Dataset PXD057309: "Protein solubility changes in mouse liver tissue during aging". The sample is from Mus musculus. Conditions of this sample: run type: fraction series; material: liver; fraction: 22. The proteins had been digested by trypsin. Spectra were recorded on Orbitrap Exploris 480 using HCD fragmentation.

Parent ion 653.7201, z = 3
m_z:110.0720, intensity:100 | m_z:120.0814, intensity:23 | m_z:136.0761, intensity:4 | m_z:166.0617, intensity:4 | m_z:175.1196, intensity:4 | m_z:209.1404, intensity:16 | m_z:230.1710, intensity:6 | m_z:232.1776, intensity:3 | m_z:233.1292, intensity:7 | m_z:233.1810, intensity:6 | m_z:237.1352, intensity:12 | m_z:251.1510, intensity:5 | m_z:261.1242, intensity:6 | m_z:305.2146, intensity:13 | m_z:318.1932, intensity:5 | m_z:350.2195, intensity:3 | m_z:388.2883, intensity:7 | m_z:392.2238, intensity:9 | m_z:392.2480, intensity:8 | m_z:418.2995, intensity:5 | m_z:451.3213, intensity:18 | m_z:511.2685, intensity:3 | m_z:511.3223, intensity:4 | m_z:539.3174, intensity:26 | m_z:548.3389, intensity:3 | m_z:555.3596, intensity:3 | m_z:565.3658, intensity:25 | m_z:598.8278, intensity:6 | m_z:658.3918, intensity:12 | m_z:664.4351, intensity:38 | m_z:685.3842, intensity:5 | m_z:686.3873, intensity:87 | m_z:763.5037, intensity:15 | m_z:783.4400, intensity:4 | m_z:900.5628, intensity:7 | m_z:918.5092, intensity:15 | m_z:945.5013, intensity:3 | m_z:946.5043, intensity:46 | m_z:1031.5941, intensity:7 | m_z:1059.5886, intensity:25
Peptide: (tmtpro)-SFFPYIHVVNK(tmtpro)
Chance of being right: 99%
PTMs: a TMTpro tag on the N-terminus and a TMTpro tag on K11; Calculated mass: 1958.1275 Da; Precursor error: +5.6 ppm; Share of listed intensity explained: 90%; Cleavages seen: 10 of 10; Protein: Transcription factor 20 (Tcf20, Q9EPQ8); Species: Mus musculus; Order not shown by the fragments: none
Explained peaks:
m/z 110.0720: H immonium
m/z 120.0814: F immonium
m/z 136.0761: Y immonium
m/z 209.1404: internal-HV-CO
m/z 233.1292: internal-PY-CO
m/z 237.1352: internal-HV
m/z 251.1510: internal-IH
m/z 261.1242: internal-PY
m/z 305.2146: cleaved tag
m/z 350.2195: internal-IHV
m/z 392.2480: b1
m/z 451.3213: y1
m/z 511.2685: internal-PYIH
m/z 511.3223: a2
m/z 539.3174: b2
m/z 548.3389: y2-NH3
m/z 565.3658: y2
m/z 598.8278: b7++
m/z 658.3918: a3
m/z 664.4351: y3
m/z 686.3873: b3
m/z 763.5037: y4
m/z 783.4400: b4
m/z 900.5628: y5
m/z 918.5092: a5
m/z 946.5043: b5
m/z 1031.5941: a6
m/z 1059.5886: b6